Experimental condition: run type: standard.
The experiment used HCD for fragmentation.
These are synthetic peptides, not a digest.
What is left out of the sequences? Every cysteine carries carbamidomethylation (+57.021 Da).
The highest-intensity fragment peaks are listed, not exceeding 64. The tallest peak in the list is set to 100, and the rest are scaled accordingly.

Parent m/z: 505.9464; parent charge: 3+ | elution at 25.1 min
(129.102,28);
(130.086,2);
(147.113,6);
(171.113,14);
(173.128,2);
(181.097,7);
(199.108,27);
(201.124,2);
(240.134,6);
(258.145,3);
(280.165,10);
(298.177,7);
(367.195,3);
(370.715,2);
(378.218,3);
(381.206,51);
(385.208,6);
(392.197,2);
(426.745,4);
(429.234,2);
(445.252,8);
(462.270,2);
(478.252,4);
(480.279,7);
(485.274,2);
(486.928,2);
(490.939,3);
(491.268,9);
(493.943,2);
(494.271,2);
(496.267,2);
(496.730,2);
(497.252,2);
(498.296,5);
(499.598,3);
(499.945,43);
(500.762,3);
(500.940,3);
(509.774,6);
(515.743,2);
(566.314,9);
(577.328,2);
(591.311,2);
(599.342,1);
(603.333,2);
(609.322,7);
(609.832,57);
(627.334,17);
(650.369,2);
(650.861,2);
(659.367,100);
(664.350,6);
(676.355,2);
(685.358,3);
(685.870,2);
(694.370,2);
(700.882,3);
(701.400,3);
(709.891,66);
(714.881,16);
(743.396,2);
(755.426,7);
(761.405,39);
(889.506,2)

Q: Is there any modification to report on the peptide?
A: No.

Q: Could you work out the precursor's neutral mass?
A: Neutral mass: 1514.817 Da; formula: (m/z − 1.00728) × 3.

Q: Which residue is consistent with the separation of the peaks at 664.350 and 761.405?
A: The residue matching the gap of 97.055 is proline (P), residue mass 97.053.

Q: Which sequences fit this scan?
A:
1) PTVSIEKPSVTTEK 99%

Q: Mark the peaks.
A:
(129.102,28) y(1)-18;
(130.086,2) y(1)-17;
(147.113,6) y(1);
(171.113,14) a(2);
(173.128,2) internal TV-28;
(181.097,7) b(2)-18;
(199.108,27) b(2);
(201.124,2) internal TV;
(240.134,6) ?;
(258.145,3) y(2)-18;
(280.165,10) b(3)-18;
(298.177,7) b(3);
(367.195,3) b(4)-18;
(370.715,2) ?;
(378.218,3) b(7)^2;
(381.206,51) y(7)^2;
(385.208,6) b(4);
(392.197,2) ?;
(426.745,4) b(8)^2;
(429.234,2) internal VSIE;
(445.252,8) y(8)^2;
(462.270,2) ?;
(478.252,4) y(4);
(480.279,7) b(5)-18;
(485.274,2) ?;
(486.928,2) ?;
(490.939,3) ?;
(491.268,9) ?;
(493.943,2) ?;
(494.271,2) ?;
(496.267,2) ?;
(496.730,2) ?;
(497.252,2) ?;
(498.296,5) b(5);
(499.598,3) ?;
(499.945,43) precursor-18^3;
(500.762,3) ?;
(500.940,3) ?;
(509.774,6) y(9)^2;
(515.743,2) ?;
(566.314,9) y(10)^2;
(577.328,2) ?;
(591.311,2) ?;
(599.342,1) a(6);
(603.333,2) ?;
(609.322,7) b(6)-18;
(609.832,57) y(11)^2;
(627.334,17) b(6);
(650.369,2) ?;
(650.861,2) y(12)-17^2;
(659.367,100) y(12)^2;
(664.350,6) y(6);
(676.355,2) b(13)-18^2;
(685.358,3) b(13)^2;
(685.870,2) ?;
(694.370,2) ?;
(700.882,3) y(13)-18^2;
(701.400,3) ?;
(709.891,66) y(13)^2;
(714.881,16) ?;
(743.396,2) y(7)-18;
(755.426,7) b(7);
(761.405,39) y(7);
(889.506,2) y(8)

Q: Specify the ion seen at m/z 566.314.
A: m/z 566.314 is labelled y(10)^2, which refers to the last 10 residues (IEKPSVTTEK), charge 2+.